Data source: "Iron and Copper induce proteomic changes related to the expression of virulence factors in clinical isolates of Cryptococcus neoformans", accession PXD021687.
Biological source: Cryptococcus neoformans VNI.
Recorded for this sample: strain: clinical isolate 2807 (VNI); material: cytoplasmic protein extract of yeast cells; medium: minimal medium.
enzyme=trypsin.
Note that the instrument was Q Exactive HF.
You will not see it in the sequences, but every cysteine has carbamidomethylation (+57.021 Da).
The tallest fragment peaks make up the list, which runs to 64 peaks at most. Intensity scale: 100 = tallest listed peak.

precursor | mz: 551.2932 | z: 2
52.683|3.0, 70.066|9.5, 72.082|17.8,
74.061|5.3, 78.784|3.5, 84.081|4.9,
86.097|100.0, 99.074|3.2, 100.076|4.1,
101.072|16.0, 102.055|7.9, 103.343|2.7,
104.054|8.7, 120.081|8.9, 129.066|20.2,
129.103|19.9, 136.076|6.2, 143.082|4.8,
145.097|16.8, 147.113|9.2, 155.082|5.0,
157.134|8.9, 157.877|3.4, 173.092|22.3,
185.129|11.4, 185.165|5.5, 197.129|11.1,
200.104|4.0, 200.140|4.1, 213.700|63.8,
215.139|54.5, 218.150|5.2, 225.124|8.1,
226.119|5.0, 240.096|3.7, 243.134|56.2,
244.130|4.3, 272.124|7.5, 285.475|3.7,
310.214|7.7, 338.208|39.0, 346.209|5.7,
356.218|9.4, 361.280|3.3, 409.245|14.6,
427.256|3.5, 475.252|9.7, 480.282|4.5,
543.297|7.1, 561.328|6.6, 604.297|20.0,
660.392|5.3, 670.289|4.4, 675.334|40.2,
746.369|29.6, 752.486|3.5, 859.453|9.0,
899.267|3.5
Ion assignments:
- 147.113: y1+ +K
- 218.150: y2+ +A
- 346.209: y3+ +Q
- 475.252: y4+ +E
- 604.297: y5+ +E
- 675.334: y6+ +A
- 746.369: y7+ +A
- 859.453: y8+ +L
- 243.134: b2+ +EL
- 356.218: b3+ +L
- 427.256: b4+ +A
- 129.103: y1-H2O+
- 200.140: y2-H2O+
- 225.124: b2-H2O+
- 338.208: b3-H2O+
- 409.245: b4-H2O+
- 480.282: b5-H2O+
- 102.055: a1+
- 215.139: a2+
- 143.082: int. AA
- 157.134: int. LA-CO
- 185.129: int. LA
- 200.104: int. QA
- 272.124: int. AAE
- 84.081: imm K-NH3
- 86.097: imm L/I
- 101.072: imm Q
Peptide: ELLAAEEQAK (confidence 99%)
Modified residues: none
Chemical formula: C47H80N12O18
Monoisotopic mass: 1100.5714 Da
Error: +0.4 ppm
Cleavages seen: 8 of 9
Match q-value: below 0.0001
From protein: Staphylococcal nuclease domain-containing protein 1 (CNAG_03742, J9VFU9)
Order not fixed by the main ion series: E1-L2